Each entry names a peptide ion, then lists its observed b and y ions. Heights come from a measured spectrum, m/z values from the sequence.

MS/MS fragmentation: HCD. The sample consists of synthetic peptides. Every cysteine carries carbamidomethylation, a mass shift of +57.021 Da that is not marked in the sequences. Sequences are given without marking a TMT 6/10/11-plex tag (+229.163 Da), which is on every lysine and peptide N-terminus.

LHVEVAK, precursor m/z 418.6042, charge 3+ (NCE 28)
224.16 40 y2^2+
240.66 350 b2^2+
273.69 30 y3^2+
290.19 260 b3^2+
343.25 130 b1
354.72 999 b4^2+
376.28 320 y1
404.25 160 b5^2+
439.77 20 b6^2+
447.31 719 y2
480.31 769 b2
546.38 370 y3
579.38 80 b3
675.42 190 y4
708.42 70 b4
774.49 10 y5

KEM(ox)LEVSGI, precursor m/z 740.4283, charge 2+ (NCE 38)
132.10 143 y1
189.12 143 y2
276.16 143 y3
375.22 24 y4
488.80 119 b4^2+
553.32 999 b5^2+
587.43 71 b1
602.85 238 b6^2+
646.37 143 b7^2+
674.88 71 b8^2+
716.47 71 b2
1105.63 48 b5

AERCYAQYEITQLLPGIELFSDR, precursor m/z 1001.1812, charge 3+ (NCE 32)
175.12 180 y1
301.21 40 b1
377.18 30 y3
517.27 240 y9^2+
524.25 50 y4
554.77 60 b7^2+
573.81 40 y10^2+
636.31 70 b8^2+
637.33 100 y5
700.83 400 b9^2+
757.37 220 b10^2+
766.37 80 y6
807.89 220 b11^2+
871.92 549 b12^2+
879.46 50 y7
909.45 30 b5
928.46 480 b13^2+
936.48 120 y8
985.01 240 b14^2+
1033.53 999 y9
1146.62 190 y10
1259.70 100 y11
1387.76 50 y12
1488.81 50 y13

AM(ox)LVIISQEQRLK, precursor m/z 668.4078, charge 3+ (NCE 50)
301.21 999 b1
323.23 29 y3^2+
376.28 970 y1
387.26 214 y4^2+
448.24 428 b2
489.36 671 y2
515.81 57 y6^2+
559.33 57 y7^2+
561.33 357 b3
615.87 57 y8^2+
645.46 57 y3
660.40 300 b4
672.41 57 y9^2+
721.95 43 y10^2+
773.52 271 y4
902.56 57 y5
1030.62 100 y6
1101.65 86 b8
1117.65 314 y7
1230.74 271 y8
1343.82 214 y9
1442.89 86 y10
1627.94 43 b12

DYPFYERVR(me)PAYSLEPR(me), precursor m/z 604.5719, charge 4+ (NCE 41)
189.13 230 y1
286.19 999 y2
345.20 260 b1
415.23 40 y3
457.93 30 y11^3+
490.60 10 b9^3+
508.26 500 b2
528.31 50 y4
546.63 10 b11^3+
558.81 10 y9^2+
600.80 50 b7^2+
604.32 20 y14^3+
605.31 80 b3
608.35 30 y10^2+
615.35 120 y5
629.99 50 b13^3+
636.68 30 y15^3+
650.33 20 b8^2+
667.69 30 b14^3+
691.03 80 y16^3+
710.70 110 b15^3+
752.38 100 b4
778.41 50 y6
849.45 20 y7
915.45 20 b5
946.50 80 y8
1044.49 20 b6